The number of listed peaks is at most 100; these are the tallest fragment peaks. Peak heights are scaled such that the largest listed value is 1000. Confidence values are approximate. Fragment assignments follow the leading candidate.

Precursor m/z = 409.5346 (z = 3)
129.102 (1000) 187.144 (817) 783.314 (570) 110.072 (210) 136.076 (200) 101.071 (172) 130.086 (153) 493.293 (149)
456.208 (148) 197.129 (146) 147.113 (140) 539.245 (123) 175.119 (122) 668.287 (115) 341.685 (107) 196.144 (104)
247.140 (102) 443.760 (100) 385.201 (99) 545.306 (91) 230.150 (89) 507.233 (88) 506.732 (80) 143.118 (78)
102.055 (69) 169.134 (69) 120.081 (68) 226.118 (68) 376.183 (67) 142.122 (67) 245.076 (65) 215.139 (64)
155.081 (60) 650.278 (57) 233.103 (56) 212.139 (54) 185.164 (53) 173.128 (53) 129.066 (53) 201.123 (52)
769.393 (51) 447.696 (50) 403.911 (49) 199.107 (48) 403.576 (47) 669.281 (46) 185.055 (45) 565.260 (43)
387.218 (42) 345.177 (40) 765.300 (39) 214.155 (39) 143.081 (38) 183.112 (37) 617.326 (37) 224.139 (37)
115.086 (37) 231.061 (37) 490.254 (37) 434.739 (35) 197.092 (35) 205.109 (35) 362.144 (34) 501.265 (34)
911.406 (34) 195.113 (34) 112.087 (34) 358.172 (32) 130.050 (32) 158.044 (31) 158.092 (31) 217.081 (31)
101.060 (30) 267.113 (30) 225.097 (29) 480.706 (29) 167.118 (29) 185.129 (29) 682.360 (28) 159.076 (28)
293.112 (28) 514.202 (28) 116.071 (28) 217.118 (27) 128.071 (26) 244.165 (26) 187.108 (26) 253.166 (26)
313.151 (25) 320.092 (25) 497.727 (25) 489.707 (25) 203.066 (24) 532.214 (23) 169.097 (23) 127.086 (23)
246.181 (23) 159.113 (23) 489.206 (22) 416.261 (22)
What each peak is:
* 101.07 = imm Q
* 102.06 = imm E
* 110.07 = imm H
* 112.09 = imm R-NH3
* 158.09 = y1-NH3
* 175.12 = y1
* 341.69 = y5^2
* 385.20 = y6^2
* 416.26 = y3
* 434.74 = y7^2
* 490.25 = y8-H2O^2
* 545.31 = y4
* 682.36 = y5
* 769.39 = y6
Peptide call: NDEVSHEQLR (65%)

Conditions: Taxonomy: Drosophila melanogaster. Peptides were generated by digestion with trypsin. Which instrument and fragmentation? Q Exactive and HCD.